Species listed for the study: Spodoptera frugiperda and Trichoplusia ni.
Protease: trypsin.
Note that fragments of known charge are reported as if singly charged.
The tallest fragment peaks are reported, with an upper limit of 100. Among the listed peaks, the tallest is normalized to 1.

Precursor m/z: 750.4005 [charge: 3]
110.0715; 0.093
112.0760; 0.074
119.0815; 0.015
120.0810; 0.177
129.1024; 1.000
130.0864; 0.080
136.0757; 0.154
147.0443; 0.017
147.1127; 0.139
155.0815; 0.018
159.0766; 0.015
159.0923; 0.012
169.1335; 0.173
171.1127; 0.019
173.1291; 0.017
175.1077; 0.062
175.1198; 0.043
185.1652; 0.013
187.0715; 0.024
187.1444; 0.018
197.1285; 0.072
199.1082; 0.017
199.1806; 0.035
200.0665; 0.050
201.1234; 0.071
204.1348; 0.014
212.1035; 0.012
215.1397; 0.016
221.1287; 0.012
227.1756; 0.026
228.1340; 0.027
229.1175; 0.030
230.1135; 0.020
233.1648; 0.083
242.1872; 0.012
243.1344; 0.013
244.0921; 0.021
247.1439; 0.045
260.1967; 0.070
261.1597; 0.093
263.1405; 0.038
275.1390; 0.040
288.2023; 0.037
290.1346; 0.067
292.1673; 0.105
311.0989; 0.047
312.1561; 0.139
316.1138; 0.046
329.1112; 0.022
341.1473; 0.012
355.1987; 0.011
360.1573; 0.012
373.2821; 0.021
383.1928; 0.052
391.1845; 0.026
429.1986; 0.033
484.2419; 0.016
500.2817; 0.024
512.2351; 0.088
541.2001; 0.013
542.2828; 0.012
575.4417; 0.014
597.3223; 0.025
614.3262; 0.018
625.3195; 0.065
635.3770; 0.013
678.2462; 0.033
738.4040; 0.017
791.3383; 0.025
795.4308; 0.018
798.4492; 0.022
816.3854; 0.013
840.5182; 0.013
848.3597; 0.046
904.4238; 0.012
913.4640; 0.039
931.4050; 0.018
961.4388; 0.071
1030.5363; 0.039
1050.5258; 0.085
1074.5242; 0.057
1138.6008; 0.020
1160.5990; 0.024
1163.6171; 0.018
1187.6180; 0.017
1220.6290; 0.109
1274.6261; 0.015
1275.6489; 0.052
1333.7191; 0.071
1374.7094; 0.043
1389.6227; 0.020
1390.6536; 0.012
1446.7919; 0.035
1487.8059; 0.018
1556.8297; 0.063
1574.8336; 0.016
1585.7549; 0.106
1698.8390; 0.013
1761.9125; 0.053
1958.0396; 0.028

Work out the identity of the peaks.
y1+ 147.1127, y2+ 260.1967, y3+ 373.2821, y3++ 187.1444, y5+ 635.3770, y6+ 798.4492, y7+ 913.4640, y8+ 1050.5258, y9+ 1163.6171, y10+ 1220.6290, y11+ 1333.7191, y12+ 1446.7919, y17+ 1958.0396, b2+ 292.1673, b15+ 1761.9125, y1-H2O+ 129.1024, y1-NH3+ 130.0864, y2-H2O+ 242.1872, b2-NH3+ 275.1390, int(PVD) 312.1561, int(DAE) 316.1138, int(PVDA) 383.1928, int(DAEL) 429.1986, int(PVDAE) 512.2351, int(PVDAEL) 625.3195, immonium H 110.0715, immonium F 120.0810, immonium Y 136.0757

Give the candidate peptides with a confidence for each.
YKPVDAELLGLHDYFDIIK - 0.99